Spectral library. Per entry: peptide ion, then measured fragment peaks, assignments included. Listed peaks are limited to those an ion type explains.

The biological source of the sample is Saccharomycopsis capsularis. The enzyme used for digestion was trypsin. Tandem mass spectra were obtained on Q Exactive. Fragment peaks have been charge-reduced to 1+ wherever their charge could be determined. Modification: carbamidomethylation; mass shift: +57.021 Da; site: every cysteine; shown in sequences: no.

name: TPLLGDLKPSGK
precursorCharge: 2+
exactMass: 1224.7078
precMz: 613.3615
x: [129.102,130.086,147.113,171.112,183.148,186.123,199.107,199.179,204.134,211.143,227.175,242.186,286.138,291.165,294.180,312.191,324.226,370.207,388.217,397.281,399.222,425.275,516.312,629.394,783.429,801.441,914.527,1027.608,1124.663,1225.709]
int: [70,11,8,54,41,16,46,15,16,35,6,6,19,11,20,80,9,14,100,11,14,14,12,29,7,81,64,27,34,30]
label: ["y1-H2O","y1-NH3","y1","a2","int PL-CO","y2-H2O","b2","int LL-CO","y2","int PL","int LL","int LK","int LGD","y3","b3-H2O","b3","int PLL","y4-H2O","y4","a4","int LLGD","b4","y5","y6","y8-H2O","y8","y9","y10","y11","precursor"]
Reliability: 99%

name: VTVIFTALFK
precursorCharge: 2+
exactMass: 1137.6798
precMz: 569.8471
x: [120.081,129.102,130.086,147.112,173.128,183.113,201.123,233.165,261.159,282.181,294.181,433.241,726.415,839.501]
int: [100,75,42,59,88,28,51,10,14,25,10,8,26,25]
label: ["immonium F","y1-H2O","y1-NH3","y1","a2","b2-H2O","b2","int IF-CO","int IF","b3-H2O","y2","int IFTA","y6","y7"]
Reliability: 99%